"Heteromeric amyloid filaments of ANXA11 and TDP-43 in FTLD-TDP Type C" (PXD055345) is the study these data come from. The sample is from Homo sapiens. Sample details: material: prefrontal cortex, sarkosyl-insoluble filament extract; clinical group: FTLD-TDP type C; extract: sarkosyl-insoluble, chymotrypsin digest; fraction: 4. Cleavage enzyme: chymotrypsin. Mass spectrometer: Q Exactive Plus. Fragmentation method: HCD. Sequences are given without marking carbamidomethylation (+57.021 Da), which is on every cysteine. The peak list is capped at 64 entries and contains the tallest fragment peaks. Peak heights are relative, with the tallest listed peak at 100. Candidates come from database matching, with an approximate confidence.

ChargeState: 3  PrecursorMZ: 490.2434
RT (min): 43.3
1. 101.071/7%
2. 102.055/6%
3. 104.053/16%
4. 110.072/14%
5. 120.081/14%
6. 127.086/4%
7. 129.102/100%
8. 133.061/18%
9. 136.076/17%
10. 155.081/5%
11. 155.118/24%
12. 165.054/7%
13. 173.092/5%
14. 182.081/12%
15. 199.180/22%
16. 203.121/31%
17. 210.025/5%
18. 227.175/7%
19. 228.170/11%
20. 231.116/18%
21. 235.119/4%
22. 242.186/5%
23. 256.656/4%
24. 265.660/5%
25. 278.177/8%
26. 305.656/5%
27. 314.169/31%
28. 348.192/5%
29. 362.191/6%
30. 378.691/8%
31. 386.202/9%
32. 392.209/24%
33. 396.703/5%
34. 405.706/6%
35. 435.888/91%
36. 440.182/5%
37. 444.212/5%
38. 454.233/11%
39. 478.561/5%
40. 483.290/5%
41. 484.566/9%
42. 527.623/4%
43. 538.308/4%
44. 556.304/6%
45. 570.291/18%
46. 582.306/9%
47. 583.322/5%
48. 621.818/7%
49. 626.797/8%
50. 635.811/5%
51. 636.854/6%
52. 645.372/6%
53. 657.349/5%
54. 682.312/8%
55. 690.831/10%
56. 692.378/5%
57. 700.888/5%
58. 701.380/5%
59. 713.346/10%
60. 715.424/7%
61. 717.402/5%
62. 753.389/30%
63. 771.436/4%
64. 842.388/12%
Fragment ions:
b5^2+: 314.169
b9-NH3^2+: 570.291
Y immonium: 136.076
M immonium: 104.053
y6: 842.388
y1: 182.081
y5: 713.346
y10-NH3^2+: 690.831
y4: 582.306
parent-NH3^3+: 484.566
y9-NH3^2+: 626.797
b6^2+: 378.691
Q immonium: 101.071
E immonium: 102.055
b7^2+: 444.212
b10-NH3^2+: 635.811
b5-NH3^2+: 305.656
b4^2+: 256.656
Rank 1: AQRRDEMLRMY (very high, 99%)
Molecular formula: C60H101N21O18S2
Theoretical neutral mass: 1467.7075 Da
Mass error: +0.6 ppm
Backbone bonds with an ion: 5 of 10
Measured neutral mass: 1467.708 Da
Specificity: one end was not made by the enzyme
Order not shown by the fragments: A1-R4, L8-M10